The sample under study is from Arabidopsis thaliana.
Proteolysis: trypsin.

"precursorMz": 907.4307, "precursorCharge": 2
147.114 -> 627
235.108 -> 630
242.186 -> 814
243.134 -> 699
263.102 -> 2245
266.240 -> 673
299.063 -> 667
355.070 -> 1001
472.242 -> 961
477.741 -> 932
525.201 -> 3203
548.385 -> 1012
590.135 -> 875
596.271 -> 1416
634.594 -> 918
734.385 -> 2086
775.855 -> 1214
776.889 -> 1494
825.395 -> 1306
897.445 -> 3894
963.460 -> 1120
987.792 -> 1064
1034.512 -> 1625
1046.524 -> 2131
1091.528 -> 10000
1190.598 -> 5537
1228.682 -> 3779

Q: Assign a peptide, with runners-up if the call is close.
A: FDFDVVGHYSRPEVF, 0.99

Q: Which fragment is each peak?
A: a2 (235.108) | b2 (263.102) | b4 (525.201) | y6 (734.385) | y14-NH3 2+ (825.395) | y7 (897.445) | y8 (1034.512) | y9 (1091.528) | y10 (1190.598)

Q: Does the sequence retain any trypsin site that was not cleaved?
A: No.

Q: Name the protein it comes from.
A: Bifunctional nitrilase/nitrile hydratase NIT4 (NIT4, P46011), residues 316 to 330 (not unique: other genes encoding it, 2).